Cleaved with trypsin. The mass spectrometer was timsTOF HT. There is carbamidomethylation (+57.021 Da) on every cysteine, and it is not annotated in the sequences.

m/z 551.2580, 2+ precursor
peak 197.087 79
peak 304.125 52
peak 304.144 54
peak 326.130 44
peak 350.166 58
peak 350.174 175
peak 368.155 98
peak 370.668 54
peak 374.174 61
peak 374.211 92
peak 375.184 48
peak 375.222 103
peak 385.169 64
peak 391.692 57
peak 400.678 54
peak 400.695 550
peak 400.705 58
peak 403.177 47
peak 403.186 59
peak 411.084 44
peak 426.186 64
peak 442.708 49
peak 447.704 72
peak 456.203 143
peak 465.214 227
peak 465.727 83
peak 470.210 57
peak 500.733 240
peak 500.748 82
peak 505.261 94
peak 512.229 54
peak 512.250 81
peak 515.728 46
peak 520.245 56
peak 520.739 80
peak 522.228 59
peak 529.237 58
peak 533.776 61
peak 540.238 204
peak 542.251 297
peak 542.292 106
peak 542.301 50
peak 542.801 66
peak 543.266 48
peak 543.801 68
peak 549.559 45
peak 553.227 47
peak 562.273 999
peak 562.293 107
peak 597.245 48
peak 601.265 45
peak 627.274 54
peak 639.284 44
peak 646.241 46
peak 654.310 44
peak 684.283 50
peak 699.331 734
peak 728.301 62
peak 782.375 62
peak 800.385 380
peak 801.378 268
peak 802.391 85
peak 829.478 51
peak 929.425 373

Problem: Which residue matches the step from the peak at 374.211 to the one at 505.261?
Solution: The gap equals 131.050 and corresponds to methionine (M), which has a residue mass of 131.040.

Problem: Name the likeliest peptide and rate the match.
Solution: TAETHGMAQR - 0.99

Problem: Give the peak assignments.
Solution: 326.130 -> int. HGM, 350.174 -> y6 2+, 368.155 -> int. ETH, 374.211 -> y3, 375.184 -> a4, 385.169 -> b4-H2O, 391.692 -> y7-H2O 2+, 400.695 -> y7 2+, 403.186 -> b4, 456.203 -> y8-H2O 2+, 465.214 -> y8 2+, 500.733 -> y9 2+, 505.261 -> y4, 522.228 -> b5-H2O, 540.238 -> b5, 542.251 -> precursor-H2O 2+, 562.273 -> y5, 699.331 -> y6, 728.301 -> b7, 782.375 -> y7-H2O, 800.385 -> y7, 929.425 -> y8

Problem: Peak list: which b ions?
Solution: b4, b5 and b7.

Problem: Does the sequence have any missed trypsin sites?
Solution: No missed cleavages.

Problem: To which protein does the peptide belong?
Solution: Indolepyruvate oxidoreductase subunit IorB (NEF87_005011, A0ABY6HZF7), residues 38 to 47.

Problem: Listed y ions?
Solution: y3, y4, y5, y6, y7, y8 and y9.